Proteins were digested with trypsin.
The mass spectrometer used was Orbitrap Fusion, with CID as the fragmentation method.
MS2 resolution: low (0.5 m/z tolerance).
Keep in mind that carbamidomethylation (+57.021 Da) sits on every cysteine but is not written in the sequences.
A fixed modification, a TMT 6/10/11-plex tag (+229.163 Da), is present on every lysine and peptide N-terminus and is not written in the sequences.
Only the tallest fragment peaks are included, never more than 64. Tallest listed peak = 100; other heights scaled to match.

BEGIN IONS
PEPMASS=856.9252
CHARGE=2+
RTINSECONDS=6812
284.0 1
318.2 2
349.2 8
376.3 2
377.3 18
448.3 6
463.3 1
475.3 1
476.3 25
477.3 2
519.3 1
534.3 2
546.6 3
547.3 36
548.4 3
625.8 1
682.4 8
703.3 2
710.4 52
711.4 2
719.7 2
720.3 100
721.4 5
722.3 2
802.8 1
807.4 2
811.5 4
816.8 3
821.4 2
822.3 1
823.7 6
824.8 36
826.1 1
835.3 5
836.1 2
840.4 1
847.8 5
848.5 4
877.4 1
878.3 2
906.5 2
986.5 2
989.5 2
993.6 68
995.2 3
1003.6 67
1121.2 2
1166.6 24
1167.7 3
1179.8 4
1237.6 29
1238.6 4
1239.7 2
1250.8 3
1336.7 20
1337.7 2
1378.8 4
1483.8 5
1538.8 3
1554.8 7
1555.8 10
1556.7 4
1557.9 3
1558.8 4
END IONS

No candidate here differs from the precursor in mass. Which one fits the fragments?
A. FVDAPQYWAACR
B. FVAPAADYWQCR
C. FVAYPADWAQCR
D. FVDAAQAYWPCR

C: FVAYPADWAQCR. Matches among the b and y ions: 8 for A, 10 for B, 20 for C and 6 for D.

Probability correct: 99%
Fragment ions:
a1: 349.2
b1: 377.3
a2: 448.3
b2: 476.3
b2 isotope: 477.3
y4: 534.3
b3: 547.3
b3 isotope: 548.4
a4: 682.4
b4: 710.4
b4 isotope: 711.4
y5: 720.3
y5 isotope: 721.4
y6: 835.3
y6 isotope: 836.1
b7: 993.6
y8: 1003.6
y9: 1166.6
y9 isotope: 1167.7
b8: 1179.8
y10: 1237.6
y10 isotope: 1238.6
b9: 1250.8
y11: 1336.7
y11 isotope: 1337.7
b10: 1378.8
b11: 1538.8